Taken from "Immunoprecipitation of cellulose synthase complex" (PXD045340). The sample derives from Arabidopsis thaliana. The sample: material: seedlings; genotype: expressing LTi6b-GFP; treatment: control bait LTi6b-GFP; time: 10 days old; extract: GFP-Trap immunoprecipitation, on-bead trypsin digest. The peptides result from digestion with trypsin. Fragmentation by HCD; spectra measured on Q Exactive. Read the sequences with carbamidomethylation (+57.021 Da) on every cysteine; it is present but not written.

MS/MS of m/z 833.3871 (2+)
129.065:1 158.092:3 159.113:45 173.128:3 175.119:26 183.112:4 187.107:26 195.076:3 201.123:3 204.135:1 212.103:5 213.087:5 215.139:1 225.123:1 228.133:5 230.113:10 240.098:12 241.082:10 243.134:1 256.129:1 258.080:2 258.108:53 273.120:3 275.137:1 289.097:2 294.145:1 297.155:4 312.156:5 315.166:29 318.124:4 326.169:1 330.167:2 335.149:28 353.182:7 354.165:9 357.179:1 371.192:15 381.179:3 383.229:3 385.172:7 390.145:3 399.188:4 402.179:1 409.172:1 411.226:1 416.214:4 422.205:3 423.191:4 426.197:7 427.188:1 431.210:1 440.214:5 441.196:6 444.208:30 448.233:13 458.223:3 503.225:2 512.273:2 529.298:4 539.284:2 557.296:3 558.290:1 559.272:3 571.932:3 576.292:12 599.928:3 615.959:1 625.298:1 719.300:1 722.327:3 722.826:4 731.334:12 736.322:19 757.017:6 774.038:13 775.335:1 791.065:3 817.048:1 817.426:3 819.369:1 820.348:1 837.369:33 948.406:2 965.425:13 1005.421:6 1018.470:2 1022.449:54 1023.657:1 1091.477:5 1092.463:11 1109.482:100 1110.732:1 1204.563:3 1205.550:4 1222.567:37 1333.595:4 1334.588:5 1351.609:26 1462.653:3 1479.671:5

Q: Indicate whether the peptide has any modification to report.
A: No, nothing to report.

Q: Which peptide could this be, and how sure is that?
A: SVQELSGQTCQICR
P(correct): 0.99

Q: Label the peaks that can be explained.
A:
175.119 → y1
335.149 → y2
448.233 → y3
576.292 → y4
736.322 → y5
837.369 → y6
965.425 → y7
1022.449 → y8
1109.482 → y9
1222.567 → y10
1351.609 → y11
1479.671 → y12
187.107 → b2
315.166 → b3
444.208 → b4
557.296 → b5
158.092 → y1-NH3
318.124 → y2-NH3
431.210 → y3-NH3
719.300 → y5-NH3
820.348 → y6-NH3
948.406 → y7-NH3
1005.421 → y8-NH3
1091.477 → y9-H2O
1092.463 → y9-NH3
1204.563 → y10-H2O
1205.550 → y10-NH3
1333.595 → y11-H2O
1334.588 → y11-NH3
1462.653 → y12-NH3
731.334 → y12-H2O²⁺
297.155 → b3-H2O
426.197 → b4-H2O
539.284 → b5-H2O
159.113 → a2
416.214 → a4
529.298 → a5
173.128 → LS-CO internal
183.112 → LS-H2O internal
201.123 → LS internal
212.103 → QT-H2O internal
215.139 → EL-CO internal
225.123 → EL-H2O internal
228.133 → VQ internal
230.113 → QT internal
240.098 → QE-H2O internal
243.134 → EL internal
258.108 → QE internal
273.120 → SGQ internal
289.097 → CQ internal
312.156 → ELS-H2O internal
330.167 → ELS internal
353.182 → QEL-H2O internal
357.179 → VQE internal
371.192 → QEL internal
390.145 → QTC internal
402.179 → CQI internal
458.223 → QELS internal
503.225 → TCQI internal

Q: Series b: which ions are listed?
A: b2, b3, b4 and b5.

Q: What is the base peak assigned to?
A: Peak at m/z 1109.482, assigned y9: the last 9 residues (SGQTCQICR), charge 1+.